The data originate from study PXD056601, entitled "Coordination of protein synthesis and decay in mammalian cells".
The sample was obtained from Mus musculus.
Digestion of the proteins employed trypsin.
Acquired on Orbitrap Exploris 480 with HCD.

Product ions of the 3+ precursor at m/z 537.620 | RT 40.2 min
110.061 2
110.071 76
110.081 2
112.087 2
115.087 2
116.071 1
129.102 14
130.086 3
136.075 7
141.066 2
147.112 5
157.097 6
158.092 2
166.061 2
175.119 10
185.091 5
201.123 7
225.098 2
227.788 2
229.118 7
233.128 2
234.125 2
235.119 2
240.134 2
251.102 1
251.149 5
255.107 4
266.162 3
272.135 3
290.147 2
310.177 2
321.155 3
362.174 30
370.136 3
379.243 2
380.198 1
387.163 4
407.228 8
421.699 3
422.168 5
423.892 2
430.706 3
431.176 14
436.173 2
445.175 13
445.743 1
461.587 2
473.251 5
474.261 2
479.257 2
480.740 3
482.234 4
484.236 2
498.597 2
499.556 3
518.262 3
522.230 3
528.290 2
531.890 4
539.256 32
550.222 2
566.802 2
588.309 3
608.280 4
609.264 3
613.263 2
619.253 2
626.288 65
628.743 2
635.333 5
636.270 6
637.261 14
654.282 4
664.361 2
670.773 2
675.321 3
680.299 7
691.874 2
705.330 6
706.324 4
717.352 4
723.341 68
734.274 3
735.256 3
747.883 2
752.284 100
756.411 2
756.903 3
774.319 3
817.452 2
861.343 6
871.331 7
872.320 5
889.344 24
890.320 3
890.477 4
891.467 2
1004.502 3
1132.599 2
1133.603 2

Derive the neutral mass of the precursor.
It comes to 1609.838 Da, via (m/z − 1.00728) × 3.

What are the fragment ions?
110.071 [imm(H)], 129.102 [y1-H2O], 407.228 [y3], 201.123 [a2], 136.075 [imm(Y)], 229.118 [b2], 147.112 [y1], 635.333 [y10 2+], 1004.502 [y8], 130.086 [y1-NH3], 518.262 [y4-H2O], 691.874 [y11 2+], 461.587 [y11 3+], 747.883 [y12-NH3 2+], 240.134 [b4 2+], 566.802 [y9 2+], 423.892 [y10 3+], 479.257 [b4], 664.361 [y5], 310.177 [y2], 1132.599 [y9]

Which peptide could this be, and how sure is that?
- VELHKNPEKEPYK: 0.99
Likely co-fragmented peptide: DRDYSDHPSGGSYR (3+), giving 175.119 [y1], 272.135 [b2], 387.163 [b3], 482.234 [y4], 539.256 [y5], 550.222 [b4], 626.288 [y6], 637.261 [b5], 723.341 [y7], 752.284 [b6], 889.344 [b7]